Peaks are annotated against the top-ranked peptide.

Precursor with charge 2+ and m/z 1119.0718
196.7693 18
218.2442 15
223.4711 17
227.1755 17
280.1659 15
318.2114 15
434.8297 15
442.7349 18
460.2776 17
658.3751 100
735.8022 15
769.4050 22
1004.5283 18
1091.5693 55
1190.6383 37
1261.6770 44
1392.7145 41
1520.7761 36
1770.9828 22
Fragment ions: 460.2776 -> y4, 658.3751 -> y6 +PT, 1091.5693 -> y10, 1190.6383 -> y11 +V, 1261.6770 -> y12 +A, 1392.7145 -> y13 +M, 1520.7761 -> y15 +GA, 227.1755 -> b2 +IL, 769.4050 -> y7-NH3
Best match: ILAGC(+57.02)TTGAMAVSFAQPTDVVK (confidence 90%)
Calculated monoisotopic mass: 2236.1232 Da
Precursor error: +2.6 ppm
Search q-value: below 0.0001
Protein: Dicarboxylate carrier UCP2 (ucp1, A0A8C4F8S6)
Position in protein: 116-137
Species: Dicentrarchus labrax

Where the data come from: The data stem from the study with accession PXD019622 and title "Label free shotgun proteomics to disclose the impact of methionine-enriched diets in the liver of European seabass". The analysed material came from Dicentrarchus labrax. Sample conditions: material: liver; time: 85 days of feeding. The protease here was trypsin. Instrument = Q Exactive.